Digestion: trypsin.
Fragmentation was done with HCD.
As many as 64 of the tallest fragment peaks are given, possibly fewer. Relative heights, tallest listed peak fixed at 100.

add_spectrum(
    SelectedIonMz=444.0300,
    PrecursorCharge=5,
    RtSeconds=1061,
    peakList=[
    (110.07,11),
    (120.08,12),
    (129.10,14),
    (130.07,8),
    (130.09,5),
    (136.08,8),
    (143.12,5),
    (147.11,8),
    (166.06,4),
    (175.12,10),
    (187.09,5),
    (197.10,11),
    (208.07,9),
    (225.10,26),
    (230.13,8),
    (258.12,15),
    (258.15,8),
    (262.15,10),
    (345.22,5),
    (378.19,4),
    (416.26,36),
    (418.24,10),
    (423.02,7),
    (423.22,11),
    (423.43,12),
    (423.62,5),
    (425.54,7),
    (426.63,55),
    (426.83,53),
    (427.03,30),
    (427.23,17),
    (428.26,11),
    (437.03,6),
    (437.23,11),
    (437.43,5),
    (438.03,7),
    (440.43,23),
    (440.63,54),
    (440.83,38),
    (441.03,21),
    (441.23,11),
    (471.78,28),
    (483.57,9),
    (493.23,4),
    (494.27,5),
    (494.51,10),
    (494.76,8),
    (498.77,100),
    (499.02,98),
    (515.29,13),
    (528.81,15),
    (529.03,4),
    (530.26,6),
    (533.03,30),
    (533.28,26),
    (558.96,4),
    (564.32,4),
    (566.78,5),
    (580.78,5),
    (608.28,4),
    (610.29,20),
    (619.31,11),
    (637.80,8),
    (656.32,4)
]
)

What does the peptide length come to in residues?
21 residues.

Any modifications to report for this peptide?
No.

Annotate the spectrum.
175.12 y1 +R; 262.15 y2 +S; 418.24 y4 +GV; 515.29 y5 +P; 258.15 y5^2; 428.26 y8^2 +ARL; 471.78 y9^2 +S; 528.81 y10^2 +N; 564.32 y11^2 +A; 426.63 y20^5; 225.10 b2 +SH; 580.78 b11^2; 637.80 b12^2 +N; 425.54 b12^3; 530.26 b15^3 +SAR; 619.31 b18^3 +LPG; 493.23 b9-NH3^2; 197.10 a2; 440.43 parent-H2O^5; 440.63 parent-NH3^5; 110.07 imm H; 120.08 imm F; 426.83 y20^5 isotope; 427.03 y20^5 2nd isotope; 427.23 y20^5 3rd isotope; 440.83 parent-NH3^5 isotope; 441.03 parent-NH3^5 2nd isotope; 441.23 parent-NH3^5 3rd isotope

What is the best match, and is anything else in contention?
SHSSSRRGFSANSARLPGVSR (strong, 90%)